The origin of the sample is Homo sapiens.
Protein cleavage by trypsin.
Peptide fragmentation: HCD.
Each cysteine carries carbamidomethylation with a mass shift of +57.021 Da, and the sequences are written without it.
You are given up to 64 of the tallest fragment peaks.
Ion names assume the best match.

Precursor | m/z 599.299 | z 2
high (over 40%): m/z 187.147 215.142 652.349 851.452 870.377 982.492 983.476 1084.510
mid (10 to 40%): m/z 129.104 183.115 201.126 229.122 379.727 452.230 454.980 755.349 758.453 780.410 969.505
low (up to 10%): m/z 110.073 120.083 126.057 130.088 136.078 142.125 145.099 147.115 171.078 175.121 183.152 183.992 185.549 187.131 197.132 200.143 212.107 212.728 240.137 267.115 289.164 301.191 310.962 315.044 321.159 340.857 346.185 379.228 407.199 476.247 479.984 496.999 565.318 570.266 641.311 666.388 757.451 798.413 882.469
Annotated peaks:
175.121: y1
289.164: y3
452.230: y4
565.318: y5
652.349: y6
780.410: y7
851.452: y8
982.492: y9
215.142: b2
346.185: b3
197.132: b2-H2O
187.147: a2
183.115: internal-SI-H2O
201.126: internal-SI
136.078: imm Y
Peptide call: TLMAQSIYGGR picked at isotope +1
Confidence: 85%
Next best: something unlisted - 15%
Modified residues: none
Formula: C51H85N15O16S
Monoisotopic mass: 1195.6019 Da
Protein: Cytoplasmic dynein 1 heavy chain 1 (DYNC1H1, Q14204)
Protein's organism: Homo sapiens
Neutral mass: 1196.583 Da (M+1 peak)
Order not shown by the fragments: T1-L2